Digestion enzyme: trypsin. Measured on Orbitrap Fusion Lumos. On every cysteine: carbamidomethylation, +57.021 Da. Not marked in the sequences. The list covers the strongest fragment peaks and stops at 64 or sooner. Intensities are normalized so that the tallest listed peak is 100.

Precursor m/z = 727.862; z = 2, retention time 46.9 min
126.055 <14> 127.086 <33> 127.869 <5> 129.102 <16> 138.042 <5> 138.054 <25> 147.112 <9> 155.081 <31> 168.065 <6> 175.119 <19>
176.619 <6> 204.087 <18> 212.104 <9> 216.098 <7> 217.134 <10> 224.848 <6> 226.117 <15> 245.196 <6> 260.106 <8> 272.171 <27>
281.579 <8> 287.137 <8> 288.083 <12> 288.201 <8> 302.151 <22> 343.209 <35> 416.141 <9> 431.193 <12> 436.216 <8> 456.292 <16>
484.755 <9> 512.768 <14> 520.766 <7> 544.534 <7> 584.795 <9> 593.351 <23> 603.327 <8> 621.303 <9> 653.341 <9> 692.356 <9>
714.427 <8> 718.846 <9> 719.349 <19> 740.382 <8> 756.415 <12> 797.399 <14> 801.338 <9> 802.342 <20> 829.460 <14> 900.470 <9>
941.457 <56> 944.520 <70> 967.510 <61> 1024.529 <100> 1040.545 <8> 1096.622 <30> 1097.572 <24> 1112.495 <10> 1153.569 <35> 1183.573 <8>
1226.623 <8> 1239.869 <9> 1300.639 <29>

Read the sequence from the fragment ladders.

The precursor, m/z 727.862 with charge state 2+, has neutral mass 1453.709 Da.

y-ion ladder, read starting at the C-terminus, from H2O plus a proton (19.018):
y1 175.119: +156.101 = R
y2 272.171: +97.052 = P
y3 343.209: +71.038 = A
y4 456.292: +113.083 = L/I
y5 593.351: +137.059 = H
y6 756.415: +163.064 = Y
y8 967.510: +211.095 = possibly N + P
y9 1024.529: +57.019 = G
y10 1153.569: +129.040 = E
y11 1300.639: +147.070 = F
What is left from the last y ion to MH+: 154.08 = possibly G + P

b fragments, read from the N-terminus, starting with one proton (1.007):
b2 155.081: +154.074 = possibly G + P
b3 302.151: +147.070 = F
b4 431.193: +129.042 = E

These singly charged ions give only part of the sequence: [154.074 Da]FEG[211.095 Da]YHLAPR. L = Leu or Ile.

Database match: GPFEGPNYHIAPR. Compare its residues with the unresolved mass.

GP accounts for the 154.074 gap (calc. 154.074).
PN accounts for the 211.095 gap (calc. 211.096).
The peptide's calculated mass is 1453.710 Da.

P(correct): 0.99
Peak assignments: 175.119 = y1, 272.171 = y2, 343.209 = y3, 456.292 = y4, 593.351 = y5, 756.415 = y6, 967.510 = y8, 1024.529 = y9, 512.768 = y9++, 1153.569 = y10, 1300.639 = y11, 155.081 = b2, 302.151 = b3, 431.193 = b4, 127.086 = a2, 719.349 = parent-NH3++, 212.104 = PN internal